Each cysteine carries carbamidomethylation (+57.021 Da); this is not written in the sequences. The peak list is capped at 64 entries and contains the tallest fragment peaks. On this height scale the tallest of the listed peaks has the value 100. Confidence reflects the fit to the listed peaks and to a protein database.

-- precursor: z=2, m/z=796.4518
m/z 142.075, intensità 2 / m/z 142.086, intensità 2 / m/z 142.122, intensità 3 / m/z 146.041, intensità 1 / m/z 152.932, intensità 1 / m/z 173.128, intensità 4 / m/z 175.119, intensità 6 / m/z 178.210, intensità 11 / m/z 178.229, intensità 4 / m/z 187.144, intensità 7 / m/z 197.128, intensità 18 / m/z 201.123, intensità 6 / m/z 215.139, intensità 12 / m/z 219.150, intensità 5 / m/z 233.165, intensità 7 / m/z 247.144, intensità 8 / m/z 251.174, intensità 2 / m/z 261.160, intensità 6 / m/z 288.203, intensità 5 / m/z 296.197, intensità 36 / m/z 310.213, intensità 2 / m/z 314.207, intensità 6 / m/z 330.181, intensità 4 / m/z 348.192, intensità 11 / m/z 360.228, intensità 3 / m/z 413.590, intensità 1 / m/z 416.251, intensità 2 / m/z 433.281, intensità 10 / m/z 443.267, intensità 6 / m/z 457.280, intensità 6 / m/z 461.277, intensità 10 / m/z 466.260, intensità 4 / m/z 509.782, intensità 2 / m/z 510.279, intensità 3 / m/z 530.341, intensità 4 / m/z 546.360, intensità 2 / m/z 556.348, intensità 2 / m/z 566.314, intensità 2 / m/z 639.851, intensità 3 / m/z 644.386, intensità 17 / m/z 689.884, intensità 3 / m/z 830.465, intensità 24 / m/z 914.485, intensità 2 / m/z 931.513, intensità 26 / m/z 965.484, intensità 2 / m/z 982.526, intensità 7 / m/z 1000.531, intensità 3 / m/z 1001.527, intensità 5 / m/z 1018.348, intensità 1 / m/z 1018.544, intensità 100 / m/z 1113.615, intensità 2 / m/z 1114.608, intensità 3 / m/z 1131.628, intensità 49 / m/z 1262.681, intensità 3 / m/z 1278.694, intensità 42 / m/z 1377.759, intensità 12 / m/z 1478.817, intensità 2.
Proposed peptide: ITVFLSTWNK[+114.0429]LR
Reliability: 99%
Monoisotopic mass: 1590.8882 Da | Share of listed intensity explained: 88% | Bonds covered: 11 of 11 | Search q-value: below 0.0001 | Protein match: E3 ubiquitin-protein ligase RNF213 (RNF213, Q63HN8) | Residues: 4829-4840 | Taxon: Homo sapiens | Measured neutral mass: 1590.889 Da
Fragment annotation:
1018.544: y7+
1131.628: y8+
1278.694: y9+
296.197: b3-H2O+
931.513: y6+
830.465: y5+
197.128: b2-H2O+
644.386: y4+
1377.759: y10+
215.139: b2+
348.192: int. TVF
461.277: b4+
433.281: a4+
247.144: int. VF
187.144: a2+
233.165: int. FL-CO
175.119: y1+
261.160: int. FL
314.207: b3+
201.123: int. TV
443.267: b4-H2O+
219.150: int. VF-CO
288.203: y2+
530.341: y3+
466.260: y6++
173.128: int. TV-CO
330.181: int. TVF-H2O
1000.531: y7-H2O+
360.228: int. VFL
639.851: y9++
1114.608: y8-NH3+
566.314: y8++
1478.817: y11+
1113.615: y8-H2O+
556.348: b5-H2O+
914.485: y6-NH3+

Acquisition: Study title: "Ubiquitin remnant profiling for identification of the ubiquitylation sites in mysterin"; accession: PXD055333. The sample is from Homo sapiens. Recorded for this sample: strain: HEK293T; material: cells; genotype: mysterin wild type overexpression; extract: K-ε-GG ubiquitin remnant peptide enrichment. Protease for the digest: trypsin. Data were collected with HCD fragmentation on Orbitrap Fusion Lumos.